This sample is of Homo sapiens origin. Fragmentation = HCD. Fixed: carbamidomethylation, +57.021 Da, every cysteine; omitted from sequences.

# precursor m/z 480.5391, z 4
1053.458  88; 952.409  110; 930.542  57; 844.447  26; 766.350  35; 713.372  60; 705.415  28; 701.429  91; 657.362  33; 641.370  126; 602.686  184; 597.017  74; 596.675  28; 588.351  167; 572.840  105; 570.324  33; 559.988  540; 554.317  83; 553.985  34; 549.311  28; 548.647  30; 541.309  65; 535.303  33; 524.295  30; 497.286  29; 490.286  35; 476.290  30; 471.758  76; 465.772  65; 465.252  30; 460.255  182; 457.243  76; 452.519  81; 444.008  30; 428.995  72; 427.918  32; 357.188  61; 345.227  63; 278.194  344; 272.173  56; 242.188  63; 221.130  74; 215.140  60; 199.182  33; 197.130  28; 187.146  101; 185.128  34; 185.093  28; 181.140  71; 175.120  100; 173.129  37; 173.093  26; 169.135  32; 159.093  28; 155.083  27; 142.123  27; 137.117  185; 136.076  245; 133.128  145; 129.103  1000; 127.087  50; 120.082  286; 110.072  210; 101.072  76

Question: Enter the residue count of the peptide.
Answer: Its length is 17 residues.

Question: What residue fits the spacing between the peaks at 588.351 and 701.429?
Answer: The peaks are 113.078 apart, matching leucine or isoleucine (L/I) with residue mass 113.084.

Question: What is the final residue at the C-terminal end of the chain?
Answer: R, arginine.

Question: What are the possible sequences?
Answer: IKGPNKHTLTQIKDAVR [0.99]

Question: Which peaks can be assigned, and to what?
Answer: 101.07 immonium Q, 110.07 immonium H, 175.12 y1, 242.19 b2, 345.23 y3, 427.92 y11+++, 460.26 y4, 465.77 y8++, 559.99 y15+++, 572.84 y10++, 588.35 y5, 602.69 y16+++, 641.37 y11++, 701.43 y6, 705.42 y12++, 930.54 y8

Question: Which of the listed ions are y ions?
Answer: y1, y3, y4, y5, y6, y8, y10, y11, y12, y15 and y16.

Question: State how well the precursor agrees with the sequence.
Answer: Computed m/z 480.5351, giving +8.4 ppm error.